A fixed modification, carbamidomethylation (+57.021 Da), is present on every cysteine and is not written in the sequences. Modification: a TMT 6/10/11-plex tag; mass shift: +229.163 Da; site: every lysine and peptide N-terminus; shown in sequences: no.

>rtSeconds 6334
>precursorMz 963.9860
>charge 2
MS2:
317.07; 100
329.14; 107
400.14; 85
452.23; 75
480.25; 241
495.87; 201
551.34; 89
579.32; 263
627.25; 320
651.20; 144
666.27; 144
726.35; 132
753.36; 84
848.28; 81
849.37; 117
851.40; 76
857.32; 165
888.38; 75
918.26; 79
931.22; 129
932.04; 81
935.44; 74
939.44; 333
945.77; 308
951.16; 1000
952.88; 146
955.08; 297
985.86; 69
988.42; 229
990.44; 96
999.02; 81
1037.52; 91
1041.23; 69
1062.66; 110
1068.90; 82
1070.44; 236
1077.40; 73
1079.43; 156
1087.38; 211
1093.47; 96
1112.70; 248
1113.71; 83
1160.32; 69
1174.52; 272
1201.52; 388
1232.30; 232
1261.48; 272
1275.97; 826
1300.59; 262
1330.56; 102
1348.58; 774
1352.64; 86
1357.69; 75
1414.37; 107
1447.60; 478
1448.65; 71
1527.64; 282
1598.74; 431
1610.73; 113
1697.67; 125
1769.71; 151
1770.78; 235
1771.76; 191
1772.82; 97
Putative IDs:
1) SYVSSGEMMVGGLAPGR - 0.99
Cleavages seen: 12 of 16
Protein match: Glial fibrillary acidic protein (GFAP, P14136)
Organism: Homo sapiens
Neutral mass: 1925.957 Da
Order not shown by the fragments: G6-E7, G12-L13, P15-R17
Matched peaks: b1 at 317.07, y3 at 329.14, y4 at 400.14, a2 at 452.23, b2 at 480.25, a3 at 551.34, b3 at 579.32, y7 at 627.25, b4 at 666.27, y8 at 726.35, b5 at 753.36, y9 at 857.32, b7 at 939.44, precursor-H2O^2 at 955.08, y10 at 988.42, b8 at 1070.44, y12 at 1174.52, b9 at 1201.52, y13 at 1261.48, b10 at 1300.59, y14-H2O at 1330.56, y14 at 1348.58, b11 at 1357.69, y15 at 1447.60, y15 iso1 at 1448.65, b13 at 1527.64, b14 at 1598.74, y16 at 1610.73

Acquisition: Biological source: Homo sapiens. The enzyme used for digestion was trypsin. Instrument: Orbitrap Fusion; fragmentation: CID. Low-resolution MS/MS; allow 0.5 m/z on fragment masses.